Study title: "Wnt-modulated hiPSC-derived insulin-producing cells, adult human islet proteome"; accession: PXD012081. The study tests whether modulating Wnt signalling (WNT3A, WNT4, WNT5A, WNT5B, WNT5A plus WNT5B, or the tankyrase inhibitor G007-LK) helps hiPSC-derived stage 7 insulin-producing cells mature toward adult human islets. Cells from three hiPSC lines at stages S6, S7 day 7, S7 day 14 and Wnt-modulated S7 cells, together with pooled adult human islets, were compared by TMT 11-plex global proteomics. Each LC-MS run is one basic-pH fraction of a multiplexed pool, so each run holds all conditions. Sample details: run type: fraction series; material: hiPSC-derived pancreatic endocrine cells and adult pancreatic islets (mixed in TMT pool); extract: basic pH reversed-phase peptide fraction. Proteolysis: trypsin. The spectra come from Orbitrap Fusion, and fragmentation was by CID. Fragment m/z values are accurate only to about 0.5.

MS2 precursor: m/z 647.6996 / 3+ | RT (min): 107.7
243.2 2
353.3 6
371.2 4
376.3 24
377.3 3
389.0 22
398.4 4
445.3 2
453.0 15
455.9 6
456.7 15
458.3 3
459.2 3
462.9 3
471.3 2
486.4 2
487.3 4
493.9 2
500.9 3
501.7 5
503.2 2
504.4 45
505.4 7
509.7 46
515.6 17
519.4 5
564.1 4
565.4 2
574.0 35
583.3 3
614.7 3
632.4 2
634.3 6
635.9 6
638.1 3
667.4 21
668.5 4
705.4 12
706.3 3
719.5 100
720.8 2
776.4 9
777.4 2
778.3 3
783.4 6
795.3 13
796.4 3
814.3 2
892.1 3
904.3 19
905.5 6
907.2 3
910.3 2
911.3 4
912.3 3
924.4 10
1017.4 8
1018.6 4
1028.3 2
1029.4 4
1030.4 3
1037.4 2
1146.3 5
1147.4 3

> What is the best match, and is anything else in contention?
(+229.16)-VAAYAAQLEQYQK(+229.16)
Assignment confidence: secure, 99%
Close rivals: none close

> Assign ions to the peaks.
376.3 y1, 377.3 y1 isotope, 389.0 b6++, 453.0 b7++, 471.3 b3, 504.4 y2, 505.4 y2 isotope, 509.7 b8++, 519.4 y6++, 574.0 b9++, 583.3 y7++, 634.3 b4, 667.4 y3, 668.5 y3 isotope, 705.4 b5, 706.3 b5 isotope, 719.5 b11++, 776.4 b6, 778.3 y4-NH3, 783.4 b12++, 795.3 y4, 796.4 y4 isotope, 904.3 b7, 924.4 y5

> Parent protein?
Beta-soluble NSF attachment protein (NAPB, Q9H115), residues 168 to 180.